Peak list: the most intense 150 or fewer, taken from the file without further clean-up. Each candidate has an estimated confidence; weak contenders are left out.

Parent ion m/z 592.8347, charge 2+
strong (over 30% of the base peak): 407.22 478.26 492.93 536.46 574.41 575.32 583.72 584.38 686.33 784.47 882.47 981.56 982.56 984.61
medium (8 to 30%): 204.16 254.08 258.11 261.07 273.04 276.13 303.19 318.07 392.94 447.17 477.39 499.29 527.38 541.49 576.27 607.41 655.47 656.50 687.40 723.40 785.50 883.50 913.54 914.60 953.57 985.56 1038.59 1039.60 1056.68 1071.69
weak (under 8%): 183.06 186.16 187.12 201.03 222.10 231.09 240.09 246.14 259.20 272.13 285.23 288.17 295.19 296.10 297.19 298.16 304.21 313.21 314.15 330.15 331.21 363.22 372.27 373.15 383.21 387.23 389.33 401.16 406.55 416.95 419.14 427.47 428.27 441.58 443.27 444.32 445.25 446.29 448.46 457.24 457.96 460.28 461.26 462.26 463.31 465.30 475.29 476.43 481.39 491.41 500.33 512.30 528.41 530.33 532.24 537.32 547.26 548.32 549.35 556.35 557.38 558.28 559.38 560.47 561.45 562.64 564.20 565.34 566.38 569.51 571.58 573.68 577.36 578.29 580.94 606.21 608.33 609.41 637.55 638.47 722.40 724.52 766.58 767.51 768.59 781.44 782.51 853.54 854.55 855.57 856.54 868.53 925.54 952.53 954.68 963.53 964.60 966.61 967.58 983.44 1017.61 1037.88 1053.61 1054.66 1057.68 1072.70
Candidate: LSAEERPVVGK (0.99)
Theoretical neutral mass: 1183.6561 Da
Bonds covered: 9 of 10
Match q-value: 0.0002
Species: Clostridioides difficile
Order taken from the database: P7-V8
Peak assignments: 536.46 y10++, 583.72 parent-H2O++, 492.93 y9++, 981.56 b9+, 784.47 y7+, 882.47 b8+, 982.56 b9+ 13C, 984.61 y9+, 686.33 b6+, 1038.59 b10+, 655.47 y6+, 499.29 y5+, 913.54 y8+, 204.16 y2+, 303.19 y3+, 785.50 y7+ 13C, 1039.60 b10+ 13C, 985.56 y9+ 13C, 656.50 y6+ 13C, 392.94 y7++, 883.50 b8+ 13C, 953.57 a9+, 914.60 y8+ 13C, 1071.69 y10+, 687.40 b6+ 13C, 254.08 b3-H2O+, 500.33 y5+ 13C, 530.33 b5+, 401.16 b4+, 186.16 y2-H2O+, 1072.70 y10+ 13C, 383.21 b4-H2O+, 767.51 y7-NH3+, 512.30 b5-H2O+, 963.53 b9-H2O+, 285.23 y3-H2O+, 1053.61 y10-H2O+, 272.13 b3+, 768.59 y7-NH3+ 13C

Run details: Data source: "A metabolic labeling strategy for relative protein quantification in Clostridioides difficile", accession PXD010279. Material from Clostridioides difficile 630 was analysed. Conditions of this sample: strain: 630Δerm; material: cells; extract: cytosolic protein fraction; medium: brain heart infusion (BHI) complex medium; time: late exponential phase; internal standard: 15N-labelled cells grown on 15N-CDCM. Digested with trypsin. The fragmentation method was CID, and the measurements were made on LTQ Orbitrap Velos. The fragment scans are low resolution (about ±0.5 m/z).